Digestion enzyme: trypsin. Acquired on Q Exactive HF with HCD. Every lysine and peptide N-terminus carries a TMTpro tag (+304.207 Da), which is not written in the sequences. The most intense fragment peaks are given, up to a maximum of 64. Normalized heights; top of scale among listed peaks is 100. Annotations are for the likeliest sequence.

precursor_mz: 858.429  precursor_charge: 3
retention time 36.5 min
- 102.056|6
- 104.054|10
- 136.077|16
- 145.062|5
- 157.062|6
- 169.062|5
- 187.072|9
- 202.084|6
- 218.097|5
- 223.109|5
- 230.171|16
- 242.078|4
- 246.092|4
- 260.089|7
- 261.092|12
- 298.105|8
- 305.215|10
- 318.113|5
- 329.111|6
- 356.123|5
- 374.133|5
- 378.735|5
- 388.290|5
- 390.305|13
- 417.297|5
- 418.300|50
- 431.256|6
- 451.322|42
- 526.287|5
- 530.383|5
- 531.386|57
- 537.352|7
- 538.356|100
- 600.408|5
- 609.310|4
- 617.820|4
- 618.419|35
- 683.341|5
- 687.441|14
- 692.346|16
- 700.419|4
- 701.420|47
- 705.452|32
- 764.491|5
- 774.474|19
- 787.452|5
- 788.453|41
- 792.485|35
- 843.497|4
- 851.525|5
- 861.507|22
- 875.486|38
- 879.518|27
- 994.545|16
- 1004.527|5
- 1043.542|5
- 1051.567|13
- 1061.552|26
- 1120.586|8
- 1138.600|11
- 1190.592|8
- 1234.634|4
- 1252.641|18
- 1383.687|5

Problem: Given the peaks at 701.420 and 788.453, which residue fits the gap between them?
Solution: The gap is 87.033, which matches serine (S), residue mass 87.032.

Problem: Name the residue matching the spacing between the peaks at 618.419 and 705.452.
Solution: A difference of 87.033 is observed; it matches serine (S), residue mass 87.032.

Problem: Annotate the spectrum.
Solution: y2 (538.356), b2 (531.386), b1 (418.300), y3 (701.420), y1 (451.322), y4 (788.453), y5 (875.486), b5 (792.485), b3 (618.419), b4 (705.452), b6 (879.518), y7 (1061.552), b6-H2O (861.507), b5-H2O (774.474), b10 (1252.641), b7 (994.545), Imm-Y (136.077), b4-H2O (687.441), b8 (1051.567), a1 (390.305), int. ME (261.092), b9 (1138.600), Imm-M (104.054), tag ion (305.215), int. EG (187.072), y8 (1190.592), b9-H2O (1120.586), int. SDG (260.089), int. SN (202.084), Imm-E (102.056), int. MEG (318.113), b3-H2O (600.408), y6 (1004.527), int. GS (145.062), y7-H2O (1043.542), b11 (1383.687), int. EG-H2O (169.062), int. DGSN (374.133), a5 (764.491), int. NM-CO (218.097), a6 (851.525), int. SDG-H2O (242.078), b10-H2O (1234.634), int. NM (246.092)

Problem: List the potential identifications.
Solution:
1. IISSSSDGSNMEGESSYSK - secure, 99%